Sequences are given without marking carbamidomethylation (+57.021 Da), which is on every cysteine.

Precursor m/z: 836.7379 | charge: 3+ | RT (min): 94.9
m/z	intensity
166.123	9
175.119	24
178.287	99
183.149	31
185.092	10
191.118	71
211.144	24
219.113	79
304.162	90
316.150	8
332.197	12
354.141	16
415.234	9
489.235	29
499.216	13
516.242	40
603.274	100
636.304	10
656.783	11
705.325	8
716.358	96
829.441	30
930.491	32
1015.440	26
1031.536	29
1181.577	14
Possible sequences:
1. AFLPIYDFSYEMTTLLSPDER (prob. 99%)
Modified residues: none
Elemental formula: C116H170N24O36S
Error: -0.5 ppm
Explained intensity: 78%
Bond coverage: 10 of 20
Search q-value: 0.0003
Species: Escherichia coli
Measured neutral mass: 2507.192 Da
Stretches of unproven order: A1-F2, P4-M12, P18-D19
Assignments:
166.123	9	unknown
175.119	24	y1
178.287	99	unknown
183.149	31	internal-LP-CO
185.092	10	internal-SP
191.118	71	a2
211.144	24	internal-LP
219.113	79	b2
304.162	90	y2
316.150	8	unknown
332.197	12	b3
354.141	16	unknown
415.234	9	unknown
489.235	29	internal-PIYD
499.216	13	y4-NH3
516.242	40	y4
603.274	100	y5
636.304	10	internal-PIYDF
656.783	11	unknown
705.325	8	unknown
716.358	96	y6
829.441	30	y7
930.491	32	y8
1015.440	26	unknown
1031.536	29	y9
1181.577	14	unknown

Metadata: Sample source (organism): Escherichia coli. Sample details: run type: fraction series; strain: K12; material: affinity pull-down eluate from cell lysate; genotype: SPA-tagged nusG; treatment: anti-FLAG pull-down, bait NusG; extract: sulfo-SDA crosslinked tryptic peptides, peptide size exclusion fraction; fraction: SEC fraction 07. Proteins were proteolysed with trypsin. Note that the instrument was Orbitrap Fusion Lumos.